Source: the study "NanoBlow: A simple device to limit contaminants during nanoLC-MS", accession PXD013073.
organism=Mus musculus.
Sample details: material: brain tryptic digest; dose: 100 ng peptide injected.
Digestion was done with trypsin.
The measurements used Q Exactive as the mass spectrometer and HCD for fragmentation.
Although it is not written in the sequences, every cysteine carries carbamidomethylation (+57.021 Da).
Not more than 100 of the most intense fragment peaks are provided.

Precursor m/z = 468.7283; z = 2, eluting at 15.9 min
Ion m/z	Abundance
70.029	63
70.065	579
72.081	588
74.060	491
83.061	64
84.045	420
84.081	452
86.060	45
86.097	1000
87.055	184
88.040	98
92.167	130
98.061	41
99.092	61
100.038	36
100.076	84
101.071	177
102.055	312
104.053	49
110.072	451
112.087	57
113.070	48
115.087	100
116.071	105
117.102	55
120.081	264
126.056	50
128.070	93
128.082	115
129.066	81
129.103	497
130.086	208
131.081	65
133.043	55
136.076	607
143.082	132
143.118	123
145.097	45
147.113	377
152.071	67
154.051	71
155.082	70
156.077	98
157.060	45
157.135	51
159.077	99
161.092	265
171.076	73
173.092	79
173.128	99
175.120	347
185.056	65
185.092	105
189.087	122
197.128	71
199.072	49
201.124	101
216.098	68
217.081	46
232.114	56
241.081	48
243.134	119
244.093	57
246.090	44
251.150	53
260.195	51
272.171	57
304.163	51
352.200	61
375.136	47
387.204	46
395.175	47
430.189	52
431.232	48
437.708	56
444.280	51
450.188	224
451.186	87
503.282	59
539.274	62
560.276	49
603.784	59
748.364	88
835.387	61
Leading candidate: TSNMENIK - high
Modifications: none | Elemental formula: C37H65N11O15S | Theoretical neutral mass: 935.4382 Da | Matched intensity: 40% | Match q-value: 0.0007 | Protein match: Histamine N-methyltransferase (Hnmt, Q91VF2) | Protein's organism: Mus musculus | Order taken from the database: N3-M4, E5-N6
Ions assigned:
74.060  a1
84.045  imm(E-H2O)
84.081  imm(K-NH3)
86.097  imm(L/I)
87.055  imm(N)
102.055  imm(E)
104.053  imm(M)
129.103  y1-H2O
130.086  y1-NH3
147.113  y1
161.092  a2
171.076  b2-H2O
189.087  b2
260.195  y2
375.136  internal NME
503.282  y4
748.364  y6
835.387  y7